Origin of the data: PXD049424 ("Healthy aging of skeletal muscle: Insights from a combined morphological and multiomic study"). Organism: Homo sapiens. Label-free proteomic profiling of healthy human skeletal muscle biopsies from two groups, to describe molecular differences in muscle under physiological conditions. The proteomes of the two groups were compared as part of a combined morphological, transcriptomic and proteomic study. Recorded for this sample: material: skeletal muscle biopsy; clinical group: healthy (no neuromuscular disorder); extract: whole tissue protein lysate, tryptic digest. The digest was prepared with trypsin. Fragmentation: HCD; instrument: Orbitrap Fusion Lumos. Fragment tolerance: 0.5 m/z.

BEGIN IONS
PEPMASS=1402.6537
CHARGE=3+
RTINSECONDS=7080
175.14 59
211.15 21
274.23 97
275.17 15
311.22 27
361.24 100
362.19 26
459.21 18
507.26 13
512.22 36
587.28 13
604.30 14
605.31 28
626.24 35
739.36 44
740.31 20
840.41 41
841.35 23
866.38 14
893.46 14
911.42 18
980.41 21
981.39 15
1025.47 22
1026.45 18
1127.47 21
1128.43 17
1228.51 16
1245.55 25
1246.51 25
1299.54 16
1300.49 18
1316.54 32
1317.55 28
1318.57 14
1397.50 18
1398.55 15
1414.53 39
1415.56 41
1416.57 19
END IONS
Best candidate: NPVYEDFDFSEAPMFTQPLVNTYAIAGYNATLNC[Trioxidation]SVR
Match probability: 40%
Alternative assignments: anything else [60%]
Observed mass: 4204.939 Da
Fragment matches:
  175.14 y1
  274.23 y2
  311.22 b3
  361.24 y3
  362.19 y3 M+1
  512.22 y4
  626.24 y5
  739.36 y6
  740.31 y6 M+1
  840.41 y7
  841.35 y7 M+1
  893.46 y8-H2O
  911.42 y8
  980.41 b8
  981.39 b8 M+1
  1025.47 y9
  1026.45 y9 M+1
  1127.47 b9
  1128.43 b9 M+1
  1228.51 y11-NH3
  1245.55 y11
  1299.54 y12-NH3
  1316.54 y12
  1317.55 y12 M+1
  1397.50 b12-NH3
  1398.55 b12-NH3 M+1
  1414.53 b12
  1415.56 b12 M+1